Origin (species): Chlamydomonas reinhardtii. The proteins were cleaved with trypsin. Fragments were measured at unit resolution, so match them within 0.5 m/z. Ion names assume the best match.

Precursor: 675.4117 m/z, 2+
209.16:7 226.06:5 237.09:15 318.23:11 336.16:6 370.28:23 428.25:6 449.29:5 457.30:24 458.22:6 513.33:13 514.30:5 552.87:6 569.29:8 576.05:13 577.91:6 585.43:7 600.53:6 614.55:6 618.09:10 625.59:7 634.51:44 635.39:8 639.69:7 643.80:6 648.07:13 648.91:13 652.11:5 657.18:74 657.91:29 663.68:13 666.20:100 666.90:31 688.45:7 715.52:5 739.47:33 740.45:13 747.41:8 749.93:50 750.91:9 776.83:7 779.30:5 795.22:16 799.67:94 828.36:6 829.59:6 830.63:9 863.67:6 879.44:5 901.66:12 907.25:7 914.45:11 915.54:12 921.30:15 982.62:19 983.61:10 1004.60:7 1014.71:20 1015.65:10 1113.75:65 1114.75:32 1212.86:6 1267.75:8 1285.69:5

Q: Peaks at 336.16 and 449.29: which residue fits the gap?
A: The difference is 113.13, which corresponds to leucine or isoleucine (L/I), residue mass 113.08.

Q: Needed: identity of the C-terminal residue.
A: Lysine, symbol K.

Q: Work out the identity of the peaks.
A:
666.20: precursor-H2O++
1113.75: y10+
1114.75: y10+ 13C
1014.71: y9+
237.09: b2+
901.66: y8+
318.23: b3-H2O+
1015.65: y9+ 13C
830.63: y7+
209.16: a2+
336.16: b3+
614.55: y5+
1212.86: y11+
449.29: b4+
715.52: y6+

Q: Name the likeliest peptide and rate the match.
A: HVVLADTIQLLK
Assignment confidence: 0.99

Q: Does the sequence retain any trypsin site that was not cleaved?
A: There are none.